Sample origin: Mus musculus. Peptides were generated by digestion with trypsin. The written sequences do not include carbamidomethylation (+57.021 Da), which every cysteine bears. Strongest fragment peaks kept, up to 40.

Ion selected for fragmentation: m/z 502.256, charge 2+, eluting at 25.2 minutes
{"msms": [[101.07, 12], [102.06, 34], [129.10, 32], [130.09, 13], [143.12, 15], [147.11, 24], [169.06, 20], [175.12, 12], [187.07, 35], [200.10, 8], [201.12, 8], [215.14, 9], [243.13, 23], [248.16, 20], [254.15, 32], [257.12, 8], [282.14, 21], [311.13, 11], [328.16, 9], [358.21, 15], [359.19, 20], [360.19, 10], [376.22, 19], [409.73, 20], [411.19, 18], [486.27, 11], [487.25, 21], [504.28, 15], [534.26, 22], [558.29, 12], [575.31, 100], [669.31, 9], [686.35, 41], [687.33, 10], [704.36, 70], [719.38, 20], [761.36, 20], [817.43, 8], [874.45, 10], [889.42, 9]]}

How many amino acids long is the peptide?
Its length is 9 residues.

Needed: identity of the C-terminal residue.
Lysine (K)

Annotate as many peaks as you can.
101.07 → Q immonium
102.06 → a1
129.10 → y1-H2O
130.09 → y1-NH3
147.11 → y1
169.06 → b2-H2O
187.07 → b2
200.10 → internal-AQ
215.14 → internal-LE-CO
243.13 → internal-LE
248.16 → y2
257.12 → internal-QQ
282.14 → b3-H2O
328.16 → internal-AQQ
358.21 → y3-H2O
359.19 → y3-NH3
376.22 → y3
411.19 → b4-H2O
486.27 → y4-H2O
487.25 → y4-NH3
504.28 → y4
558.29 → y5-NH3
575.31 → y5
686.35 → y6-H2O
687.33 → y6-NH3
704.36 → y6

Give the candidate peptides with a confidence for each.
EGLEAQQTK
Match confidence: almost certain

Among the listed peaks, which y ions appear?
y1, y2, y3, y4, y5 and y6.

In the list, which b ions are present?
b2.

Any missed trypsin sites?
Zero.

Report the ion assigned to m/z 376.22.
m/z 376.22 corresponds to y3, i.e. the last 3 residues (QTK), charge 1+.